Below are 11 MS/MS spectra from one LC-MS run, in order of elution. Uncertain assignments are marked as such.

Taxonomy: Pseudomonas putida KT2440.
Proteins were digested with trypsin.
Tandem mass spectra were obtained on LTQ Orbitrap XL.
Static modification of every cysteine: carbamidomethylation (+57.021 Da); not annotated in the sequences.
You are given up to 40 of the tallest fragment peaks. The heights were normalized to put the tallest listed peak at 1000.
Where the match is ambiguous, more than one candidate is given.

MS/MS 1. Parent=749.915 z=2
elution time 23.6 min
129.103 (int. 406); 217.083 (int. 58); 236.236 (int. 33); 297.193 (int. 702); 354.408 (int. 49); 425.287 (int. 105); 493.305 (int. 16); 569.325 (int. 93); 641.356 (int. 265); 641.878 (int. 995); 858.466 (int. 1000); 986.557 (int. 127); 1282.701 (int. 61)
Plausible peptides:
#1 SEPAKKPVTNTQAK | low
Identified fragments: 858.47 y8 | 986.56 y9 | 641.88 y12++ | 217.08 b2 | 641.36 b6 | 129.10 y1-H2O | 297.19 int(PAK) | 425.29 int(PAKK)

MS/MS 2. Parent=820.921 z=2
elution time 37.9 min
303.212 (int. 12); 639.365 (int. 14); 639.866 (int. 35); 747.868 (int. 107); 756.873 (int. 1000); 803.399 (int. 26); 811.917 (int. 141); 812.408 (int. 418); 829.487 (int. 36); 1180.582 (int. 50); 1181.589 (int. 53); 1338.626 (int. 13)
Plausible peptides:
#1 SREFYEKPTAERK | fairly high
Modified residues: none
Matched intensity: 38%
Organism: Pseudomonas putida
Identified fragments: 303.21 y2 | 829.49 y7 | 1338.63 b11 | 747.87 b12++ | 811.92 precursor-H2O++ | 812.41 precursor-NH3++

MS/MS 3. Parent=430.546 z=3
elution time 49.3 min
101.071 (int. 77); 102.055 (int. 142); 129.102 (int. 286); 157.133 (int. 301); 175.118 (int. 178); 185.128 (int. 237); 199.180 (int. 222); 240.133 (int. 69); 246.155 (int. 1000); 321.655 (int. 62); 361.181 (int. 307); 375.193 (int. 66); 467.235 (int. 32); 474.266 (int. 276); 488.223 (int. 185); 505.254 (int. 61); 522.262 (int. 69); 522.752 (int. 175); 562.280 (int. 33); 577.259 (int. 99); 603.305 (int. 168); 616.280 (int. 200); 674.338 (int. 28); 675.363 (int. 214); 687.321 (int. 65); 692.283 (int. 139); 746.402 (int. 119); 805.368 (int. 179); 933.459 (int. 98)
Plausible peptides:
#1 MRAEQAELDAR | high
Modified residues: none
Matched intensity: 52%
Organism: Pseudomonas putida
Identified fragments: 175.12 y1 | 246.16 y2 | 361.18 y3 | 474.27 y4 | 603.31 y5 | 674.34 y6 | 488.22 b4 | 616.28 b5 | 687.32 b6 | 101.07 Q immonium | 102.06 E immonium

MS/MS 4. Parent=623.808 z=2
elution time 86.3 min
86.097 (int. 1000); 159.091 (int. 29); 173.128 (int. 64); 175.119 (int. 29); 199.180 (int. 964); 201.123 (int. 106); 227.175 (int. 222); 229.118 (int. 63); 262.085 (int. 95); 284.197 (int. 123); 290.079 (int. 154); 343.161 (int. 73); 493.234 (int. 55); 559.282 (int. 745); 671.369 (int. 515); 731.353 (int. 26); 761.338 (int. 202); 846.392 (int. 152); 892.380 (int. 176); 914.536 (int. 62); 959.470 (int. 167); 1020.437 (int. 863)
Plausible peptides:
#1 LIGAMSDPEGTR | high
Modified residues: none
Matched intensity: 73%
Organism: Pseudomonas putida
Identified fragments: 175.12 y1 | 559.28 y5 | 761.34 y7 | 892.38 y8 | 1020.44 y10 | 227.18 b2 | 284.20 b3 | 199.18 a2 | 86.10 L/I immonium

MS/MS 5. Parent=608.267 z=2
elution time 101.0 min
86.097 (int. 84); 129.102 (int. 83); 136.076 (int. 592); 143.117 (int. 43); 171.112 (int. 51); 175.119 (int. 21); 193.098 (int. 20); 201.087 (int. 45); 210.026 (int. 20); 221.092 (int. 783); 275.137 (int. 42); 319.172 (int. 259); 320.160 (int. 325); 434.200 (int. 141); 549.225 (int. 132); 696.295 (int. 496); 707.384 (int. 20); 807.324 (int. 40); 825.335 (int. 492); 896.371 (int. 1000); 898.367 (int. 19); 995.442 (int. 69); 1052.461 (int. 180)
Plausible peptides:
#1 YGVAEFDDSGR | high
Modified residues: none
Matched intensity: 95%
Organism: Pseudomonas putida
Identified fragments: 175.12 y1 | 319.17 y3 | 434.20 y4 | 549.23 y5 | 696.30 y6 | 825.34 y7 | 896.37 y8 | 995.44 y9 | 1052.46 y10 | 221.09 b2 | 320.16 b3 | 807.32 y7-H2O | 193.10 a2 | 143.12 int(VA-CO) | 171.11 int(VA) | 201.09 int(AE) | 136.08 Y immonium

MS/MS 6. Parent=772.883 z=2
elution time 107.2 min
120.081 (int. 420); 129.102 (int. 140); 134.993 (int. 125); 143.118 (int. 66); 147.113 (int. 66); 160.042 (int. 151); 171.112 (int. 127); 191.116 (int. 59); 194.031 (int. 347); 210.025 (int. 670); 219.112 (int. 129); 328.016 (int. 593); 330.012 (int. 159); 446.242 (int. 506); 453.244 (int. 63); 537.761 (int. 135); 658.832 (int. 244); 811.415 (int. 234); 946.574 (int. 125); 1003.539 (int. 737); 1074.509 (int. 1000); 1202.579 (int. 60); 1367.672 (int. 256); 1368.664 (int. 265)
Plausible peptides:
#1 GIATGAPLSTDDPAMK | fairly high
Modified residues: none
Matched intensity: 32%
Organism: Pseudomonas putida
Identified fragments: 147.11 y1 | 446.24 y4 | 1074.51 y10 | 537.76 y10++ | 1202.58 y12 | 171.11 b2 | 129.10 y1-H2O | 453.24 b6-H2O | 143.12 a2

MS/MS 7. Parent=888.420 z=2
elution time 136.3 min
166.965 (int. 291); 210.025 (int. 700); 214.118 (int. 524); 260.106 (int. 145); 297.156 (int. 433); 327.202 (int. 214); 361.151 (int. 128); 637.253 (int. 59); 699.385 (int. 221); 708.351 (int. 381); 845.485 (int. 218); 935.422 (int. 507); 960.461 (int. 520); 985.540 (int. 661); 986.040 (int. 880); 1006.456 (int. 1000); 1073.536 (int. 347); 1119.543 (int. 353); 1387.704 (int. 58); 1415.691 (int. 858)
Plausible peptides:
#1 AGMTPAQIAGQLNCSEK | fairly high
Modified residues: only the fixed ones
Matched intensity: 45%
Organism: Pseudomonas putida
Identified fragments: 637.25 y5 | 935.42 y8 | 1006.46 y9 | 1119.54 y10 | 1415.69 y13 | 708.35 y13++ | 260.11 b3 | 361.15 b4 | 297.16 int(PAQ)

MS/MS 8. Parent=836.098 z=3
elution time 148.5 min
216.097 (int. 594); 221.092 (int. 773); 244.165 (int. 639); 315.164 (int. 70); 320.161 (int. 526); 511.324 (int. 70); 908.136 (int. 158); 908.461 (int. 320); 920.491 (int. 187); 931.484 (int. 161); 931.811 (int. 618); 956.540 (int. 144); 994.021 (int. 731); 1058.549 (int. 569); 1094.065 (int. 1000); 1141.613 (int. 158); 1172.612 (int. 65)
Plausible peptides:
#1 YGVAEFDDSGRVLSLEEKPAVPK | fairly high
Modified residues: none
Matched intensity: 66%
Organism: Pseudomonas putida
Identified fragments: 244.17 y2 | 511.32 y5 | 920.49 y17++ | 994.02 y18++ | 1058.55 y19++ | 1094.07 y20++ | 221.09 b2 | 320.16 b3

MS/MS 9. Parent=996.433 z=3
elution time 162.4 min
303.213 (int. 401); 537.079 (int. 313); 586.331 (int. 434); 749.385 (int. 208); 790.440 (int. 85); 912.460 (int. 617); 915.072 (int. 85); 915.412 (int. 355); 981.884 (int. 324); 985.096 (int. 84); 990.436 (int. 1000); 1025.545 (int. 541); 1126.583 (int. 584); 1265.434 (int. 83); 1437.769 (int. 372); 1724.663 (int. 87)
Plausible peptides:
#1 EDFEDRDDENWLCHTLYYPGEKR | fairly high
Modified residues: only the fixed ones
Matched intensity: 77%
Organism: Pseudomonas putida
Identified fragments: 303.21 y2 | 586.33 y5 | 749.39 y6 | 912.46 y7 | 1025.55 y8 | 1126.58 y9 | 1265.43 b10 | 1724.66 b13 | 981.88 b15++ | 990.44 precursor-H2O+++

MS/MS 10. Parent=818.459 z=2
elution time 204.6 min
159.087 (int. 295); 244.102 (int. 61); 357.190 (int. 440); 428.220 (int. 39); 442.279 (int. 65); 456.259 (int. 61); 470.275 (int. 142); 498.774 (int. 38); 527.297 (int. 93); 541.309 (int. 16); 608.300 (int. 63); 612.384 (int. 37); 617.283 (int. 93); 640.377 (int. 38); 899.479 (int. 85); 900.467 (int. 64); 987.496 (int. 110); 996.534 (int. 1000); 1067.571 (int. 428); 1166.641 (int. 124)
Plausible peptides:
#1 LGWLVAPPGAVADLEK | fairly high
Modified residues: none
Matched intensity: 75%
Organism: Pseudomonas putida
Identified fragments: 899.48 y9 | 996.53 y10 | 498.77 y10++ | 1067.57 y11 | 1166.64 y12 | 357.19 b3 | 470.28 b4 | 640.38 b6 | 442.28 a4 | 612.38 a6 | 456.26 int(GWLV)

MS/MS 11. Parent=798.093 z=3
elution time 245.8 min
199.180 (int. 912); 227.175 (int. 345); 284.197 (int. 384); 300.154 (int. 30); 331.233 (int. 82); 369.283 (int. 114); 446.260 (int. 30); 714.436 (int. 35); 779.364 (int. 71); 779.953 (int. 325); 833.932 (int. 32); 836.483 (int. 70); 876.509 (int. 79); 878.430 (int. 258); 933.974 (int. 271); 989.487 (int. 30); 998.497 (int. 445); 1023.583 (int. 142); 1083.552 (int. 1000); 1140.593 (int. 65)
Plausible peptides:
#1 LLGIEAEEQEEKFGFLLDALK | fairly high
Modified residues: none
Matched intensity: 80%
Organism: Pseudomonas putida
Identified fragments: 331.23 y3 | 446.26 y4 | 876.51 y8 | 1023.58 y9 | 833.93 y14++ | 933.97 y16++ | 998.50 y17++ | 1083.55 y19++ | 227.18 b2 | 284.20 b3 | 989.49 y17-H2O++ | 199.18 a2 | 300.15 int(GIE)